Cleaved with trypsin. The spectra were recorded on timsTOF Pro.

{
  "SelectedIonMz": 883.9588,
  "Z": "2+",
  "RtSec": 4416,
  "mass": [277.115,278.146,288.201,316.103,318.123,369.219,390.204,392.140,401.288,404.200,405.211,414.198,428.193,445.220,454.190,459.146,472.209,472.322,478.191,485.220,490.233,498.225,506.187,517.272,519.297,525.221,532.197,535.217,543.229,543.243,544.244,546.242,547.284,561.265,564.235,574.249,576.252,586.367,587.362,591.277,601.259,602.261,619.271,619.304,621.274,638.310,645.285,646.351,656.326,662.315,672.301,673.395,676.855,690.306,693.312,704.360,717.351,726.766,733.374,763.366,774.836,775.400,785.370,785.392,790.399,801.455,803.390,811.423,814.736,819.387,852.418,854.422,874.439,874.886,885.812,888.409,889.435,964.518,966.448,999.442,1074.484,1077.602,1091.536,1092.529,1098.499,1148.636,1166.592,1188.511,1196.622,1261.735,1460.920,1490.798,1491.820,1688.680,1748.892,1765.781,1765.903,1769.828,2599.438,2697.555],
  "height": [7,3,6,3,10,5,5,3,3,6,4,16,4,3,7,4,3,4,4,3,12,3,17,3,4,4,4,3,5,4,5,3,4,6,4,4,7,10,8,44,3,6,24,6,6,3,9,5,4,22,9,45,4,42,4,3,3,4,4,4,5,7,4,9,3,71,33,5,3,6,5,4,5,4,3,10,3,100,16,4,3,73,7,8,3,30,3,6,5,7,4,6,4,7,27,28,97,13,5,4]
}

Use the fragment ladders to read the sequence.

The precursor is at m/z 883.9588, its charge is 2+, and its neutral mass is 1765.903 Da.

The y ladder begins at 19.018 (water plus a proton) and is read from the C-terminus:
y2 288.201: +269.183 = a gap that may be L/I + R (this step gives no order)
y3 401.288: +113.087 = L/I
y4 472.322: +71.034 = A
y5 586.367: +114.045 = N
y6 673.395: +87.028 = S
y7 801.455: +128.060 = Q
y8 964.518: +163.063 = Y
y9 1077.602: +113.084 = L/I
y10 1148.636: +71.034 = A
y11 1261.735: +113.099 = L/I
y ion 1490.798: +229.063 = a gap that may be D + N (this step gives no order)
Gap from the last y ion to MH+: 276.11 = a gap that may be E + F (this step gives no order)

From a start of one proton (1.007), the b ions read from the N-terminal end:
b2 277.115: +276.108 = a gap that may be E + F (this step gives no order)
b3 392.140: +115.025 = D
b ion 506.187: +114.047 = a mass that would fit N, or G + G
b ion 619.271: +113.084 = L/I
b ion 690.306: +71.035 = A
b ion 803.390: +113.084 = L/I
b ion 966.448: +163.058 = Y

The steps fix (276.108 Da)D(114.047 Da)LALYQSNAL(269.183 Da), where a mass stands for residues that they leave open. Any L could be I.

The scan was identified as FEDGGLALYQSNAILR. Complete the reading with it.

Gap 276.108 -> FE (276.111)
Gap 114.047 -> GG (114.043)
Gap 269.183 -> LR (269.185)
The peptide's calculated mass is 1765.900 Da.

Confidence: 0.99
Assigned peaks: 277.115 [b2] | 288.201 [y2] | 392.140 [b3] | 401.288 [y3] | 405.211 [int LYQ] | 472.322 [y4] | 478.191 [a5] | 506.187 [b5] | 586.367 [y5] | 591.277 [a6] | 601.259 [b6-H2O] | 619.271 [b6] | 662.315 [a7] | 672.301 [b7-H2O] | 673.395 [y6] | 690.306 [b7] | 775.400 [a8] | 785.392 [b8-H2O] | 801.455 [y7] | 803.390 [b8] | 964.518 [y8] | 966.448 [b9] | 1077.602 [y9] | 1148.636 [y10] | 1261.735 [y11] | 1490.798 [y14]